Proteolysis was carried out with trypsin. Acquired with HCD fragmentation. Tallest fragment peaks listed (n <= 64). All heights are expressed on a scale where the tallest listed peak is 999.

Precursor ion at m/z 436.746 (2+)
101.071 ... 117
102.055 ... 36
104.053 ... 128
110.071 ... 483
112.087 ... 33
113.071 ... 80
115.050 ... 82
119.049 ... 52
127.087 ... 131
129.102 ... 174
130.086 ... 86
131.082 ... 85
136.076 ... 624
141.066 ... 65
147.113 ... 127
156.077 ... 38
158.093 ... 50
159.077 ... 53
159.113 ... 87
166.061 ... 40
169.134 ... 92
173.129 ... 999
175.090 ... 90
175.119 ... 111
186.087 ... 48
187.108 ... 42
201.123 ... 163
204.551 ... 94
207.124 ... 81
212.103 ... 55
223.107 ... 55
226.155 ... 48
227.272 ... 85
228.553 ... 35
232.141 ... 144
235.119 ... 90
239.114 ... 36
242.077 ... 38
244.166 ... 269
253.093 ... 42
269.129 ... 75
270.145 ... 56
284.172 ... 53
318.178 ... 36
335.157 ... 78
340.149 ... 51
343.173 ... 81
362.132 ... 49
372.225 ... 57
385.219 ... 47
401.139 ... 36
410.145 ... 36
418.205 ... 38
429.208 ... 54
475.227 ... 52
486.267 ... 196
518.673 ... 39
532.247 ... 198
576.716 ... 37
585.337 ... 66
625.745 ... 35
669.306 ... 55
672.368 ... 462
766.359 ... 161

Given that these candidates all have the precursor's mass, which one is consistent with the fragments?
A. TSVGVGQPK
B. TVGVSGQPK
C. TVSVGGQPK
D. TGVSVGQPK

It is C, TVSVGGQPK.

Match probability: 99%
Assigned peaks: 101.071 -> immonium Q | 129.102 -> y1-H2O | 130.086 -> y1-NH3 | 147.113 -> y1 | 173.129 -> a2 | 201.123 -> b2 | 226.155 -> y2-H2O | 244.166 -> y2 | 270.145 -> b3-H2O | 372.225 -> y3 | 486.267 -> y5 | 585.337 -> y6 | 672.368 -> y7